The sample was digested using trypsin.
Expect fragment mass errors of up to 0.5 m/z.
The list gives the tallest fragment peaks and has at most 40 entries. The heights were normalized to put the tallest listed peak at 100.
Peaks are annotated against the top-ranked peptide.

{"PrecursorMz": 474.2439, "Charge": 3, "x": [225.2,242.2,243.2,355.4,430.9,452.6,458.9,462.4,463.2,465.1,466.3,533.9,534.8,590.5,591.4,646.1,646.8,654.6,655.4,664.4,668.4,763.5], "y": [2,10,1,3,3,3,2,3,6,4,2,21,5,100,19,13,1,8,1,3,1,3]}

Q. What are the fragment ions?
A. y7++ 452.6, y8++ +Y 533.9, y9++ +L 590.5, y10++ +Q 654.6, b2 +LQ 242.2, b3 +L 355.4, b2-NH3 225.2

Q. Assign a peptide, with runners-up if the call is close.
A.
1. LQLYEEENARR (99%)

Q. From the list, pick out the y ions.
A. y7, y8, y9 and y10.

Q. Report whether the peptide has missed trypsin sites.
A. Count: 1. Location: after R10.

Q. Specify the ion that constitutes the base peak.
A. The peak at m/z 590.5 belongs to y9++, i.e. the last 9 residues (LYEEENARR), charge 2+.

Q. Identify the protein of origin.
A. Radixin (CGI_10017309, K1PUJ1), residues 361 to 371 (shared; other genes: 5).